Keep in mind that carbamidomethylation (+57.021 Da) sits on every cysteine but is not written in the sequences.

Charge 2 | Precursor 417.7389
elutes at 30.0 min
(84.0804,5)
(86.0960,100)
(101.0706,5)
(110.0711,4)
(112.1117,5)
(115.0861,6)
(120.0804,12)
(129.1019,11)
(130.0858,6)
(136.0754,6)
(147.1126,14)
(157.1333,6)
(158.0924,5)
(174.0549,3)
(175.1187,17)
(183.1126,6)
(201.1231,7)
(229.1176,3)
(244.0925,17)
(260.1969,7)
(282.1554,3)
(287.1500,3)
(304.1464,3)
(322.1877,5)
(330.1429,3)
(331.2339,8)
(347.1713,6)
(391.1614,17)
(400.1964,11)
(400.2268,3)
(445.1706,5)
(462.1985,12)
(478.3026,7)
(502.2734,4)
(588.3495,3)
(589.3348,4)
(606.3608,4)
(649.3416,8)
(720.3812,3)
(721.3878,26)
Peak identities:
147.1126 y1 +K
260.1969 y2 +I
331.2339 y3 +A
478.3026 y4 +F
606.3608 y5 +Q
721.3878 y6 +D
229.1176 b2 +ID
129.1019 y1-H2O
130.0858 y1-NH3
589.3348 y5-NH3
201.1231 a2
244.0925 internal-DQ
347.1713 internal-QFA
391.1614 internal-DQF
462.1985 internal-DQFA
84.0804 imm. K-NH3
86.0960 imm. L/I
101.0706 imm. Q
120.0804 imm. F
Sequence: IDQFAIK
ID confidence: near certain
PTMs: none; Formula: C39H63N9O11; Mass error: -1.7 ppm; Backbone bonds with an ion: 6 of 6; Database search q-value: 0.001; Order not fixed by the main ion series: none

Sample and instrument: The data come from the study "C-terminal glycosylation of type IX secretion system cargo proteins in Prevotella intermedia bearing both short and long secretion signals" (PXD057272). Species sampled: Prevotella intermedia ATCC 25611 = DSM 20706. Sample details: strain: ATCC 25611; medium: brain-heart infusion and tryptic soy broth with hemin, vitamin K and cysteine; time: 24 h growth. Peptides were generated by digestion with trypsin. The mass spectrometer used for acquisition was Orbitrap Fusion Lumos.